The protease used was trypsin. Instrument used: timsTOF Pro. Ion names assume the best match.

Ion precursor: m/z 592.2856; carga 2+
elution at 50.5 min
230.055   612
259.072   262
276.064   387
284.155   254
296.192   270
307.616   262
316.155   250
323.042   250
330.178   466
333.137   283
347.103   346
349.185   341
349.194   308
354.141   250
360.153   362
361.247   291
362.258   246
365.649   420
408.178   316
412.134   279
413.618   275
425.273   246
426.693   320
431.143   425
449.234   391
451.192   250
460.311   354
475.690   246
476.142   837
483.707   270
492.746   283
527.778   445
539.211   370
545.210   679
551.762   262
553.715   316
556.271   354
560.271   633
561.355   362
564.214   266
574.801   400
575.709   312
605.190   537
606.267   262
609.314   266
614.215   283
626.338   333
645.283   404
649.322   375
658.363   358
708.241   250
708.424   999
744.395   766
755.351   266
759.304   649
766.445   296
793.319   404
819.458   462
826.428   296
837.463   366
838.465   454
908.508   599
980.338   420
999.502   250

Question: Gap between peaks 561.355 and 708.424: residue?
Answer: Taking the difference yields 147.069, in agreement with phenylalanine (F), residue mass 147.068.

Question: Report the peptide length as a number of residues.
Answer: It has 10 residues.

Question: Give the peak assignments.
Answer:
b2 276.064
b3 347.103
y3 361.247
int FTVT 449.234
y4 460.311
b4 476.142
y5 561.355
y6 708.424
y7-18 819.458
y7 837.463
y8 908.508

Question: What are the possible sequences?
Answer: C[Carbamidomethyl]DAEFTVTIK
Estimated confidence: 99%

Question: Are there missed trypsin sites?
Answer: Missed cleavages: none.

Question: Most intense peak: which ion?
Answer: m/z 708.424 is due to y6, that is, the last 6 residues (FTVTIK), charge 1+.

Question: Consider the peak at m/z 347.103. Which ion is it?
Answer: The ion b3 gives the peak at m/z 347.103; it corresponds to the first 3 residues (CDA), charge 1+.